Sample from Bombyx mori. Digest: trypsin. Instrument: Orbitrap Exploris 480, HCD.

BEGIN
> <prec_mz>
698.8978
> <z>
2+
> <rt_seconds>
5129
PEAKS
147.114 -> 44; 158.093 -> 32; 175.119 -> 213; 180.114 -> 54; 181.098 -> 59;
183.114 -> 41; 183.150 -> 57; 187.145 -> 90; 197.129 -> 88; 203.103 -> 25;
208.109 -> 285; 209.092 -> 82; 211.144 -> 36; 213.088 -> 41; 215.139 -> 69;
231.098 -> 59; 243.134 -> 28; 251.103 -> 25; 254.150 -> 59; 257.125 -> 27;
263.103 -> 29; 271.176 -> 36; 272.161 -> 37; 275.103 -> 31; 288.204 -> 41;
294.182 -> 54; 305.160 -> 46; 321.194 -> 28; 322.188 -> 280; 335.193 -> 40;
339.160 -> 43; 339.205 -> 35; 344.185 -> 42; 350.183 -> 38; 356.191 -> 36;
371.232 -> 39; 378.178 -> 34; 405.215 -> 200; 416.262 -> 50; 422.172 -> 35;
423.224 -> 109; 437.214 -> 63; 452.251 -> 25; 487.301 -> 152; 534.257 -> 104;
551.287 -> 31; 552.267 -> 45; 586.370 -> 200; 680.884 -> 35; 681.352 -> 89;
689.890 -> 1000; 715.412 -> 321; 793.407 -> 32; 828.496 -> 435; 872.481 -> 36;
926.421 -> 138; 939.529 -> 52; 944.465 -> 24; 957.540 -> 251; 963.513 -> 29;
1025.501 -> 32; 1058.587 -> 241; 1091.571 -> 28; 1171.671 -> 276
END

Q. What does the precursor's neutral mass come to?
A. 1395.781 Da, i.e. (m/z − 1.00728) × 2.

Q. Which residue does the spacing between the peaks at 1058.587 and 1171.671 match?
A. Peak-to-peak difference 113.084; matches leucine or isoleucine (L/I), residue mass 113.084.

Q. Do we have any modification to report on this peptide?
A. The answer is no.

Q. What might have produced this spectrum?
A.
* QPLTELEVAQLR [confident]

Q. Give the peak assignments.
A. 175.119 y1; 288.204 y2; 416.262 y3; 487.301 y4; 586.370 y5; 715.412 y6; 828.496 y7; 957.540 y8; 1058.587 y9; 1171.671 y10; 339.205 b3; 158.093 y1-NH3; 271.176 y2-NH3; 939.529 y8-H2O; 208.109 b2-H2O; 209.092 b2-NH3; 321.194 b3-H2O; 423.224 b4-NH3; 551.287 b5-H2O; 552.267 b5-NH3; 793.407 b7-H2O; 963.513 b9-H2O; 1091.571 b10-H2O; 689.890 prec-H2O++; 183.150 PL-CO internal; 187.145 LT-CO internal; 197.129 LT-H2O internal; 203.103 TE-CO internal; 211.144 PL internal; 213.088 TE-H2O internal; 215.139 LT internal; 231.098 TE internal; 243.134 EL internal; 344.185 LTE internal

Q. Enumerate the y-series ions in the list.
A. y1, y2, y3, y4, y5, y6, y7, y8, y9 and y10.

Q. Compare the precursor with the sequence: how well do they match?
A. Against the calculated m/z of 698.8934, the error is +6.3 ppm.